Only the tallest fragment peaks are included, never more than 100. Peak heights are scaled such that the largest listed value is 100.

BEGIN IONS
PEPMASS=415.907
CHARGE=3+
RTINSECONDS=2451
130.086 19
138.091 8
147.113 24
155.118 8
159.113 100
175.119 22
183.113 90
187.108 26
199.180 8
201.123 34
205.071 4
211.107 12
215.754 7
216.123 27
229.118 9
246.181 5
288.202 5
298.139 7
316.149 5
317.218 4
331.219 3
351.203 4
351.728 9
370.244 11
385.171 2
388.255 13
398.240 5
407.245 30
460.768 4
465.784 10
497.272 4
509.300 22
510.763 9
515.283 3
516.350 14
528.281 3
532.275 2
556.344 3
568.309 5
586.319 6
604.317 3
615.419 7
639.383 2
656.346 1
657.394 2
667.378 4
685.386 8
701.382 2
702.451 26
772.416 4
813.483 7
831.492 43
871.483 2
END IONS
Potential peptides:
* EVSVESVKAAVK (confidence 0.99)
Modifications: none
Backbone bonds with an ion: 10 of 11
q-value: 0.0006
Precursor neutral mass: 1244.699 Da
Residues the ladder does not order: E1-V2
Peaks accounted for: 147.11 y1, 246.18 y2, 317.22 y3, 159.11 y3^2, 388.26 y4, 516.35 y5, 615.42 y6, 702.45 y7, 351.73 y7^2, 831.49 y8, 465.78 y9^2, 509.30 y10^2, 229.12 b2, 316.15 b3, 130.09 y1-NH3, 370.24 y4-H2O, 813.48 y8-H2O, 407.25 y8-H2O^2, 211.11 b2-H2O, 298.14 b3-H2O, 201.12 a2, 187.11 internal VS

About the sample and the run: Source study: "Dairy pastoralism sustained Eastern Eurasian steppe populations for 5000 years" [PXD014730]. Sample details: organism: Homo sapiens (ancient); material: dental calculus; extract: demineralized, SP3 protein extraction. Cleavage enzyme: trypsin. Recorded on Q Exactive.